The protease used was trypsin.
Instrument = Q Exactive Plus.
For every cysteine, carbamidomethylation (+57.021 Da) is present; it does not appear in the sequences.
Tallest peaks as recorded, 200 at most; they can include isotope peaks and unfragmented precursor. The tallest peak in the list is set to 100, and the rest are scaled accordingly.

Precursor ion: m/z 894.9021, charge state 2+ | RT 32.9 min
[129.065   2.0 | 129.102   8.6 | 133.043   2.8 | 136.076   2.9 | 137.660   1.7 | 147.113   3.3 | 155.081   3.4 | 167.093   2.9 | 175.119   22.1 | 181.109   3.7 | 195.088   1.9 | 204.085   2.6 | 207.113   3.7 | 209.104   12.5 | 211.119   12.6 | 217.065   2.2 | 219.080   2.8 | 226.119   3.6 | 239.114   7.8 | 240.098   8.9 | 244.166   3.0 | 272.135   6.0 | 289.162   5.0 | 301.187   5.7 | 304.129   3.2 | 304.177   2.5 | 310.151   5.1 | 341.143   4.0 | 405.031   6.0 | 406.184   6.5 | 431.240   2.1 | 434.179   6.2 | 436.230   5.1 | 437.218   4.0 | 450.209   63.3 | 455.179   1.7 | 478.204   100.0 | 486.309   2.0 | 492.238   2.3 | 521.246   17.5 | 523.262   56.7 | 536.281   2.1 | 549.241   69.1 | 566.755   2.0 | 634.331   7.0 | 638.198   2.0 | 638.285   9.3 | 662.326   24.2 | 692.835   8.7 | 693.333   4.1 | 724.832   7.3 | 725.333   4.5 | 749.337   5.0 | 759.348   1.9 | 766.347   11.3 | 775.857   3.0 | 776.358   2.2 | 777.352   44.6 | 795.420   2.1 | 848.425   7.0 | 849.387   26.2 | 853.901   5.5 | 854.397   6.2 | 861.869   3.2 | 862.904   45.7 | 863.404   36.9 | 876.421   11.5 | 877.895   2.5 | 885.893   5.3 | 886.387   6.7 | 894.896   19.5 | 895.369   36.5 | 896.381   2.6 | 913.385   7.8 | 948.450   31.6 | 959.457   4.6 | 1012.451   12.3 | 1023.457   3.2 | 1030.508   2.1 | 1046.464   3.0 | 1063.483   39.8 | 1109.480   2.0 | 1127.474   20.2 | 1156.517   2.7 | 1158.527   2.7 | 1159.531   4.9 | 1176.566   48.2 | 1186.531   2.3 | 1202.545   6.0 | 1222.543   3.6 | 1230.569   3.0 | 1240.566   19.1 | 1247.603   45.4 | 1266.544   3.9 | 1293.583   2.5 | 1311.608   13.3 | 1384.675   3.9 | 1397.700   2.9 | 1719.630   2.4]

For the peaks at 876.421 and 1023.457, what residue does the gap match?
The peaks are 147.036 apart, matching methionine (M) with oxidation with residue mass 147.035.

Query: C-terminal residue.
Residue: arginine (R).

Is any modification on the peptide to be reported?
Yes, it has cyclisation to pyroglutamate on the N-terminus and oxidation on M9.

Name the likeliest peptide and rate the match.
{"[-17.0265]-QQTHALDVM[+15.9949]QDSFNR": "99%"}

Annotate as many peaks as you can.
| m/z | ion |
|---|---|
| 175.119 | y_1+ |
| 181.109 | internal HA-CO |
| 209.104 | internal HA |
| 211.119 | internal TH-CO |
| 239.114 | internal TH |
| 240.098 | b_2+ |
| 272.135 | y_2-NH3+ |
| 289.162 | y_2+ |
| 310.151 | internal THA |
| 341.143 | b_3+ |
| 436.230 | y_3+ |
| 450.209 | a_4+ |
| 478.204 | b_4+ |
| 521.246 | a_5+ |
| 523.262 | y_4+ |
| 549.241 | b_5+ |
| 634.331 | a_6+ |
| 638.285 | y_5+ |
| 662.326 | b_6+ |
| 692.835 | y_12-CH4SO++ |
| 693.333 | y_12-CH4SO++ isotope |
| 724.832 | y_12++ |
| 725.333 | y_12++ isotope |
| 759.348 | b_7-H2O+ |
| 766.347 | y_6+ |
| 777.352 | b_7+ |
| 848.425 | a_8+ |
| 849.387 | y_7-CH4SO+ |
| 862.904 | precursor-CH4SO++ |
| 863.404 | precursor-CH4SO++ isotope |
| 876.421 | b_8+ |
| 885.893 | precursor-H2O++ |
| 886.387 | precursor-NH3++ |
| 894.896 | precursor++ |
| 913.385 | y_7+ |
| 948.450 | y_8-CH4SO+ |
| 959.457 | b_9-CH4SO+ |
| 1012.451 | y_8+ |
| 1023.457 | b_9+ |
| 1063.483 | y_9-CH4SO+ |
| 1127.474 | y_9+ |
| 1176.566 | y_10-CH4SO+ |
| 1202.545 | b_11-CH4SO+ |
| 1222.543 | y_10-H2O+ |
| 1240.566 | y_10+ |
| 1247.603 | y_11-CH4SO+ |
| 1266.544 | b_11+ |
| 1293.583 | y_11-H2O+ |
| 1311.608 | y_11+ |

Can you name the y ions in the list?
y1, y2, y3, y4, y5, y6, y7, y8, y9, y10, y11 and y12.

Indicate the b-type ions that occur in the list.
b2, b3, b4, b5, b6, b7, b8, b9 and b11.

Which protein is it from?
Clusterin (CLU, P25473), residues 168 to 182.

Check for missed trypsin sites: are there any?
Zero missed sites.